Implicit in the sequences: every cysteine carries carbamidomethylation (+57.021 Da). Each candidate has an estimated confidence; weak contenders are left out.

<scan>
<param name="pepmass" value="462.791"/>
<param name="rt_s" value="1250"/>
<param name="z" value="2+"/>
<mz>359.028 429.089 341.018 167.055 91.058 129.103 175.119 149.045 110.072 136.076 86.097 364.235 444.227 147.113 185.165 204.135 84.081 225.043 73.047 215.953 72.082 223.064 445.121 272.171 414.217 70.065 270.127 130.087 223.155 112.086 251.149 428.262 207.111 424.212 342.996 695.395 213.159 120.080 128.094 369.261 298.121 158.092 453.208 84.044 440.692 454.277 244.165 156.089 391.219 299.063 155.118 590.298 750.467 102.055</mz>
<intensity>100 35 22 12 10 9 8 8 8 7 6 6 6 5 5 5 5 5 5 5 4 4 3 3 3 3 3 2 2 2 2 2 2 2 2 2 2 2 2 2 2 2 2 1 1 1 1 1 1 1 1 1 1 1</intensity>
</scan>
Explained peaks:
175.119 → y1
428.262 → y4
213.159 → b2
369.261 → b3
750.467 → b7
158.092 → y1-NH3
695.395 → y6-NH3
185.165 → a2
454.277 → precursor-NH3(2+)
70.065 → immonium P
72.082 → immonium V
84.044 → immonium Q-NH3
86.097 → immonium L/I
112.086 → immonium R-NH3
Likeliest peptide: VIRQPVGR (90%)
Modified residues: none
Theoretical neutral mass: 923.5665 Da
Explained intensity: 12%
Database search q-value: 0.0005
Protein match: Amine oxidase [flavin-containing] A (Maoa, Q64133)
Protein positions: 422-429
Organism: Mus musculus
Observed mass: 923.567 Da

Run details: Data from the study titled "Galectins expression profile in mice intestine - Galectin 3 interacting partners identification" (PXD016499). The sample material stems from Mus musculus. The sample: strain: C57BL/6; material: jejunum enterocytes. Proteins were digested with trypsin. These are HCD spectra.